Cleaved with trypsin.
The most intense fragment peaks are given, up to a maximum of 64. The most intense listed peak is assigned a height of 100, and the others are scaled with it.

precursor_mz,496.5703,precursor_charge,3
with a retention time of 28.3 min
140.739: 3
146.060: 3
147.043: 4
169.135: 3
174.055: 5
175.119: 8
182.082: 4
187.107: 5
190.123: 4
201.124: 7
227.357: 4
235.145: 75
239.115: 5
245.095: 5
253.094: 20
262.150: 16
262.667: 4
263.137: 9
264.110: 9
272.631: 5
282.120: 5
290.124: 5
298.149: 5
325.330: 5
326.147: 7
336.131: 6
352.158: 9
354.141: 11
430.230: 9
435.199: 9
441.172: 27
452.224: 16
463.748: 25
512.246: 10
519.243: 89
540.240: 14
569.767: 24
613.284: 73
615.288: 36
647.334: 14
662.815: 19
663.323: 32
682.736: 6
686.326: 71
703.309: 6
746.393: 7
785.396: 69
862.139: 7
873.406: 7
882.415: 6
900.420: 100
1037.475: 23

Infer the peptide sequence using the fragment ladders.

Neutral precursor mass: 1486.689 Da, from m/z 496.5703 at charge 3+.

y ladder from the C-terminus, baseline water + proton = 19.018:
y1 175.119: +156.101 = R
y2 262.150: +87.031 = S
y3 452.224: +190.074 = W(+3.99)
y4 615.288: +163.064 = Y
y5 686.326: +71.038 = A
y6 785.396: +99.070 = V
y7 900.420: +115.024 = D
y8 1037.475: +137.055 = H
Mass difference, last y ion to MH+: 450.22 = an unread stretch

b ladder, starting at 1.007 for a proton, read from the N-terminus:
b2 263.137: +262.130 = tentatively V + Y, order unknown
b 703.309: +440.172 = an unread stretch
b 873.406: +170.097 = tentatively A + V, or G + L/I, order unknown

Between the cleavages of b 263.137 and y 1037.475, by the precursor mass: 188.09 = tentatively S + T, order unknown

Together the steps give (262.130 Da)(188.09 Da)HDVAYW(kyn)SR, with each open stretch written as its mass.

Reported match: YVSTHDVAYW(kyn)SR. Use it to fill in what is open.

YV accounts for the 262.130 gap (calc. 262.132).
ST accounts for the 188.09 gap (calc. 188.080).
Calculated mass 1486.684 Da; observed 1486.689 Da.

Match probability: 90%
Fragment annotation: y1 (175.12), int. VS (187.11), a2 (235.15), int. TH (239.12), int. HD (253.09), y2 (262.15), b2 (263.14), int. STH (326.15), int. THD-H2O (336.13), b6 2+ (352.16), int. THD (354.14), y3-NH3 (435.20), int. STHD (441.17), y3 (452.22), y8 2+ (519.24), y9 2+ (569.77), y10 2+ (613.28), y4 (615.29), y11 2+ (662.82), y5 (686.33), b6 (703.31), y6 (785.40), b8 (873.41), y7-H2O (882.42), y7 (900.42), y8 (1037.48)